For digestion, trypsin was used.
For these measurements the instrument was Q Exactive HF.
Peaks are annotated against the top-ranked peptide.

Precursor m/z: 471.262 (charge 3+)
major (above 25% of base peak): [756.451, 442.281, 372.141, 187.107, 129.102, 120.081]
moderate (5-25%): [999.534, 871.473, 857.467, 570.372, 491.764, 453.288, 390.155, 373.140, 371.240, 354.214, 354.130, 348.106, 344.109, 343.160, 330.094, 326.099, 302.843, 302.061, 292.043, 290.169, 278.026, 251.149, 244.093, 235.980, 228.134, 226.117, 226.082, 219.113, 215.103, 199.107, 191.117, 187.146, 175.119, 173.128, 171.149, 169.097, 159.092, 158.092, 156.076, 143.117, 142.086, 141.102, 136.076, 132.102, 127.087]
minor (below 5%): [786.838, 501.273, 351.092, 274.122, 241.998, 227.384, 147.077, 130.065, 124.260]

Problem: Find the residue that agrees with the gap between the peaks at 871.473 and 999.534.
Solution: The gap equals 128.061 and corresponds to glutamine (Q), which has a residue mass of 128.059.

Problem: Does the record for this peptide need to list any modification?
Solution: No modifications to list.

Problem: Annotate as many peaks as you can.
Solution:
ion	m/z
y1 +R	175.119
y3 +PV	371.240
y4 +A	442.281
y5 +K	570.372
y6 +W	756.451
y7 +D	871.473
y8 +Q	999.534
b2 +DV	215.103
y1-NH3	158.092
y3-NH3	354.214
a2	187.107
internal VQD	343.160
immonium W	159.092

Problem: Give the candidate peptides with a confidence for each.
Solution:
* DVVVQDWKAPVR 0.99